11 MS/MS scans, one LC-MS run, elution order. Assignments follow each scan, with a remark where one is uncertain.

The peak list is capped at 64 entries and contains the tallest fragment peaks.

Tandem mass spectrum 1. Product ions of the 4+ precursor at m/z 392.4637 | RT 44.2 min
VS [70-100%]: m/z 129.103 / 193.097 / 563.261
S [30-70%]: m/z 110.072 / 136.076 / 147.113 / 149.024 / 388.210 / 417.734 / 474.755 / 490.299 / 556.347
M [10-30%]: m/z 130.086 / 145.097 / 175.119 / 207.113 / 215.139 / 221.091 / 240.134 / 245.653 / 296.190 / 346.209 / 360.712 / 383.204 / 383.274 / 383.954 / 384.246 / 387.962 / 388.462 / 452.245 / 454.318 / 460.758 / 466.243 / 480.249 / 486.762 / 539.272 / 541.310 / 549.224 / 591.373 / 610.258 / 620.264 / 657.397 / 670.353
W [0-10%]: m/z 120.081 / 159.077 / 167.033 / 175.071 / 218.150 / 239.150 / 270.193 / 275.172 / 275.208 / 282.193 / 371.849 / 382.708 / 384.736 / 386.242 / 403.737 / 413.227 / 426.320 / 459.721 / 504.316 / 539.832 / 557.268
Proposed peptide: RLLAHENNESQKK [99%]
Elemental formula: C65H111N23O22
Organism: Saccharomyces cerevisiae
Order not fixed by the main ion series: R1-L2, S10-Q11
Interpreted peaks: imm H at 110.07, y1-H2O at 129.10, y1-NH3 at 130.09, y1 at 147.11, y4 2+ at 245.65, b2 at 270.19, y2 at 275.21, b5 2+ at 296.19, b6 2+ at 360.71, y9 3+ at 371.85, b3 at 383.27, y3-NH3 at 386.24, parent-H2O 4+ at 387.96, parent-NH3 4+ at 388.21, parent-NH3 4+ M+1 at 388.46, b7 2+ at 417.73, a4 at 426.32, b4 at 454.32, b8-NH3 2+ at 466.24, b8 2+ at 474.76, y4 at 490.30, b9 2+ at 539.27, y9 2+ at 557.27, b5 at 591.37

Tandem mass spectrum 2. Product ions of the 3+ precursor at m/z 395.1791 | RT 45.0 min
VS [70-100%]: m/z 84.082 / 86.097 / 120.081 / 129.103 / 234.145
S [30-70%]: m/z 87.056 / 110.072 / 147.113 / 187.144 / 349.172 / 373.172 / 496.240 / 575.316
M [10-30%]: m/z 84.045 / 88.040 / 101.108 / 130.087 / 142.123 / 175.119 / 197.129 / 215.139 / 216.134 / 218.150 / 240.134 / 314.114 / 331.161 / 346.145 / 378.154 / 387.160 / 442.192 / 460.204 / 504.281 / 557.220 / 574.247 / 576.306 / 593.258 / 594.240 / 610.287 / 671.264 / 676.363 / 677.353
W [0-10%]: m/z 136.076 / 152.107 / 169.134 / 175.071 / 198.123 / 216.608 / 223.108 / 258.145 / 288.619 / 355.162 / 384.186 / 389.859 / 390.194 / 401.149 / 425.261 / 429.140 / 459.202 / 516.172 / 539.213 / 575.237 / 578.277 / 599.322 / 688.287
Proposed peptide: KEDSNNFDSK [99%]
Elemental formula: C48H74N14O21
Organism: Saccharomyces cerevisiae
Order not fixed by the main ion series: K1-E2
Interpreted peaks: imm E-H2O at 84.05, imm K-NH3 at 84.08, imm N at 87.06, imm D at 88.04, a1 at 101.11, imm F at 120.08, y1-H2O at 129.10, y1-NH3 at 130.09, y1 at 147.11, y2-H2O at 216.13, y2 at 234.15, b2-H2O at 240.13, b2 at 258.15, y3-H2O at 331.16, y3 at 349.17, b3-H2O at 355.16, b3 at 373.17, b4-H2O at 442.19, b4 at 460.20, y4 at 496.24, b5-NH3 at 557.22, b5 at 574.25, y5-NH3 at 593.26, y5 at 610.29, b6-NH3 at 671.26, b6 at 688.29

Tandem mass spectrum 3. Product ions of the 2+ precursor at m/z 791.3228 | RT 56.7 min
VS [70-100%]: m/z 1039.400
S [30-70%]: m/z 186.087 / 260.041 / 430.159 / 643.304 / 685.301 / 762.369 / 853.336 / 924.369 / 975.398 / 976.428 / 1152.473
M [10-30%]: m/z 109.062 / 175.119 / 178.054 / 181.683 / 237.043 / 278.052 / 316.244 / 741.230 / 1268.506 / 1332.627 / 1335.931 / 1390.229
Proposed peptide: ANEDIDADM[+15.9949]ESEAR [90%]
Elemental formula: C60H96N18O30S
Organism: Saccharomyces cerevisiae
Order not fixed by the main ion series: A1-N2, E3-D4, D8-A13
Interpreted peaks: y1 at 175.12, b2 at 186.09, b4 at 430.16, y7 at 853.34, y8 at 924.37, y9-CH4SO at 975.40, y9 at 1039.40, y10 at 1152.47

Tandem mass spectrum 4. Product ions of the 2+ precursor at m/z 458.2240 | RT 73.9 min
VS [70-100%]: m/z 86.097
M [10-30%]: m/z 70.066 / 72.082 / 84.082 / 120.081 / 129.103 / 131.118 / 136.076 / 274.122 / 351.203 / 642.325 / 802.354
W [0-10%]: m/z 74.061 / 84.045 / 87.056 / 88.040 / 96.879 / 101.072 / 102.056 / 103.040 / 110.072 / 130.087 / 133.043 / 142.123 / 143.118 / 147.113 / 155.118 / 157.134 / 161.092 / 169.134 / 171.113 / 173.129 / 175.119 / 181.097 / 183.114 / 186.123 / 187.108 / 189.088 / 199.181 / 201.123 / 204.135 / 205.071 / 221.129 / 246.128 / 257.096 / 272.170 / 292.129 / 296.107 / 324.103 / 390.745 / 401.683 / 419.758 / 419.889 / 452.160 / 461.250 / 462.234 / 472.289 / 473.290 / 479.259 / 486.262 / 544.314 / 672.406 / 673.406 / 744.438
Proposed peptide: LC[+57.0215]YQFGK [99%]
Elemental formula: C42H62N10O11S
Organism: Saccharomyces cerevisiae
Order not fixed by the main ion series: none
Interpreted peaks: imm Q-NH3 at 84.05, imm K-NH3 at 84.08, imm L/I at 86.10, imm Q at 101.07, imm F at 120.08, y1-H2O at 129.10, y1-NH3 at 130.09, imm C(cam) at 133.04, imm Y at 136.08, y1 at 147.11, y2-H2O at 186.12, y2-NH3 at 187.11, y2 at 204.14, a2 at 246.13, b2 at 274.12, int YQ at 292.13, int C[+57.0215]Y-CO at 296.11, int C[+57.0215]Y at 324.10, y3 at 351.20, y6 2+ at 401.68, int C[+57.0215]YQ at 452.16, y4-H2O at 461.25, y4-NH3 at 462.23, y4 at 479.26, y5 at 642.33, y6 at 802.35

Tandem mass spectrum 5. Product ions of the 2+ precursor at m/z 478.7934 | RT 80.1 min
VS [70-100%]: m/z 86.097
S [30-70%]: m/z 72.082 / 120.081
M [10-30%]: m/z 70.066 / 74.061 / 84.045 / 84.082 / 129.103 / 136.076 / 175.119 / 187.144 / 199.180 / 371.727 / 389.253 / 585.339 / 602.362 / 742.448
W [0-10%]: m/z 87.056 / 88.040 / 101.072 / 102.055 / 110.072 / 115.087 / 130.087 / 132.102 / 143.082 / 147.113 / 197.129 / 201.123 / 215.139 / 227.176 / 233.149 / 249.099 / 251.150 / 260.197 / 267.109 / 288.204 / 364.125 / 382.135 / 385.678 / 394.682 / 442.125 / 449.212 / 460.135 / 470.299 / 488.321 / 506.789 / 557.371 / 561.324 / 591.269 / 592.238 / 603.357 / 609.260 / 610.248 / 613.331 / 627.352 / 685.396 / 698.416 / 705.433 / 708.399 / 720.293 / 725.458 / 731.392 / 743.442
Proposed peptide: TIPNITIGK [80%] or something else [20%]
Interpreted peaks: imm P at 70.07, a1 at 74.06, imm K-NH3 at 84.08, imm L/I at 86.10, imm N at 87.06, y1-H2O at 129.10, y1-NH3 at 130.09, y1 at 147.11, a2 at 187.14, b2-H2O at 197.13, y4-NH3 2+ at 201.12, b2 at 215.14, y7 2+ at 371.73, y7 at 742.45

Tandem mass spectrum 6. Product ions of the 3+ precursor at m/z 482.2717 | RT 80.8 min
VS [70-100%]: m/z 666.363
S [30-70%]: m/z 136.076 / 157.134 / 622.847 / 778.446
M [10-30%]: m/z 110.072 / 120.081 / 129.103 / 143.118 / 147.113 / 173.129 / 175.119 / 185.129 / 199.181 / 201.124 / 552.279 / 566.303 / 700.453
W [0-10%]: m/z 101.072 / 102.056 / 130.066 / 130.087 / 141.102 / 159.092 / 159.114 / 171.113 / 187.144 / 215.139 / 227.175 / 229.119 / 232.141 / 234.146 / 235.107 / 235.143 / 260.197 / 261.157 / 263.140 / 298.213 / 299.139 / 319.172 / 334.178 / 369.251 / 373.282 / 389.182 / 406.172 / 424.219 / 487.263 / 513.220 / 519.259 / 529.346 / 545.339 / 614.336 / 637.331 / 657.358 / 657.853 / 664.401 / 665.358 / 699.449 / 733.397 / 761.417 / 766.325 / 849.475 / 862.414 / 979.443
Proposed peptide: ISLLRPSFQNNR [60%] or LSMANNRIERLK [5%] or something else [35%]
The fragments do not clearly separate these candidates.
Interpreted peaks under the best match: imm Q at 101.07, imm F at 120.08, a2 at 173.13, y1 at 175.12, b2 at 201.12, y9 2+ at 566.30, y10-NH3 2+ at 614.34, y10 2+ at 622.85, y11-H2O 2+ at 657.36, y11-NH3 2+ at 657.85, y11 2+ at 666.36, y7 at 862.41

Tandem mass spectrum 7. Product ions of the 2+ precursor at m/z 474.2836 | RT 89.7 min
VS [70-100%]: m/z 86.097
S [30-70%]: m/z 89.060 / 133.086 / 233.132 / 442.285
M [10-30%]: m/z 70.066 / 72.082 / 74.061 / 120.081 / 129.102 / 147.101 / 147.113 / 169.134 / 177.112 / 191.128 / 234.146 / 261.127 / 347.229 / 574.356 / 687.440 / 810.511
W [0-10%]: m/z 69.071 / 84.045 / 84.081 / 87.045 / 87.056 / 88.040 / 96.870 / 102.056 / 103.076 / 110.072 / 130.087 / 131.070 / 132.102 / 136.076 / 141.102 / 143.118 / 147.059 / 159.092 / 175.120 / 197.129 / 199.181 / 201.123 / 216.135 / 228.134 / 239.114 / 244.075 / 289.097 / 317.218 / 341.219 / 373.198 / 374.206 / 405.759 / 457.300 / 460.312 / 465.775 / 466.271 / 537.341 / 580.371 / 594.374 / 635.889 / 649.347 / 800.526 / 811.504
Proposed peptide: M[+15.9949]LLNILSK [99%]
Elemental formula: C42H78N10O12S
Organism: Saccharomyces cerevisiae
Order not fixed by the main ion series: none
Interpreted peaks: imm K-NH3 at 84.08, imm L/I at 86.10, imm N at 87.06, y1-H2O at 129.10, y1-NH3 at 130.09, y1 at 147.11, b2-CH4SO at 197.13, y2-H2O at 216.14, a2 at 233.13, y2 at 234.15, b2 at 261.13, int LLN at 341.22, y3 at 347.23, b3 at 374.21, parent-CH4SO 2+ at 442.29, y4 at 460.31, parent-NH3 2+ at 465.78, b5-CH4SO at 537.34, y5 at 574.36, y6 at 687.44, y7 at 800.53

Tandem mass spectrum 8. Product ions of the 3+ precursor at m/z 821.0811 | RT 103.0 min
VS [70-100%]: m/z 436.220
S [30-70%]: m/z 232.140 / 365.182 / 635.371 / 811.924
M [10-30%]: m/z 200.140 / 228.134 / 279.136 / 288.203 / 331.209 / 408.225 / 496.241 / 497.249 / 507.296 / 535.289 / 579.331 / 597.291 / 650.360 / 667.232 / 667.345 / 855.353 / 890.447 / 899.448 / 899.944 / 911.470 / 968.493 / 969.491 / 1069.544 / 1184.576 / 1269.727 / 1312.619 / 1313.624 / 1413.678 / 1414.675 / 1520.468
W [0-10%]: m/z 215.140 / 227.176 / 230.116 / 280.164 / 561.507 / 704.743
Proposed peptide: not identified

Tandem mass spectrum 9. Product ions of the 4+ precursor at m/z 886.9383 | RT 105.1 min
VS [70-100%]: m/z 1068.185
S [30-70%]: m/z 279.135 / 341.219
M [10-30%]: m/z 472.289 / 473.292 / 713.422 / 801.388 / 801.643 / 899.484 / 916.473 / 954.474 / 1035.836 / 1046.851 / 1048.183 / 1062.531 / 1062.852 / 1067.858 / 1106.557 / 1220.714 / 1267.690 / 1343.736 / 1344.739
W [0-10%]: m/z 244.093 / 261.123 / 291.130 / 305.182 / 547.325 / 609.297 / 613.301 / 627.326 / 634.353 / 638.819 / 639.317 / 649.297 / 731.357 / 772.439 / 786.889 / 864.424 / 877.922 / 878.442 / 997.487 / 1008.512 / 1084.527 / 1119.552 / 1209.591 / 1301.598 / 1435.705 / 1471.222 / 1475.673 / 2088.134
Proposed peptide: unknown

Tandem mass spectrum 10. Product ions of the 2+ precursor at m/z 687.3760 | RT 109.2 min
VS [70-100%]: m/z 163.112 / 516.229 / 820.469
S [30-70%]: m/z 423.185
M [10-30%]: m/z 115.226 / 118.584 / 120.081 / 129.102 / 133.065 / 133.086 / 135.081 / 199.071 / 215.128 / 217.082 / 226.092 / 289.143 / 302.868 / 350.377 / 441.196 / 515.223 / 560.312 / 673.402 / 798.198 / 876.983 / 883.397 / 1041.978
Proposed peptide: [-17.0265]-QLSEIFINAISR [90%]
Elemental formula: C62H100N16O19
Organism: Saccharomyces cerevisiae
Order not fixed by the main ion series: Q1-E4, N8-R12
Interpreted peaks: imm F at 120.08, b4-H2O at 423.19, b4 at 441.20, y5 at 560.31, y6 at 673.40, y7 at 820.47

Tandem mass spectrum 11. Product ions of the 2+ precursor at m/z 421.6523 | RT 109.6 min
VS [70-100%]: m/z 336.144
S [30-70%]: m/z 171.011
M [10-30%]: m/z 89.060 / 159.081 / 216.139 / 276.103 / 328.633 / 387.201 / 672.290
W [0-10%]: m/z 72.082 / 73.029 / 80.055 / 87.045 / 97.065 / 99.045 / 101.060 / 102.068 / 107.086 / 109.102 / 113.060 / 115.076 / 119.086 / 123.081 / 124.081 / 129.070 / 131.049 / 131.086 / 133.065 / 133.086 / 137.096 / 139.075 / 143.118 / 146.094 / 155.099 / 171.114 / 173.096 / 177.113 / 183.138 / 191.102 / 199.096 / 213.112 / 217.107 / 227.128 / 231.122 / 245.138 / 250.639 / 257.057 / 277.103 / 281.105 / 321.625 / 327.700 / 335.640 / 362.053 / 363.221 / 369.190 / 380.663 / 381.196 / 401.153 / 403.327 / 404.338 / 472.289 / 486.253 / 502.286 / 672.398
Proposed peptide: no reliable match

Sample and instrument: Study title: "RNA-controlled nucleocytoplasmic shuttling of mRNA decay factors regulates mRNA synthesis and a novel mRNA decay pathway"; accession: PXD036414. Material from Saccharomyces cerevisiae was analysed. Experimental condition: treatment: anti-FLAG pull-down (bait Xrn1-FLAG); extract: SDS-PAGE in-gel tryptic digest. The digesting enzyme was trypsin. Peptides were fragmented with HCD and the spectra were recorded on Q Exactive.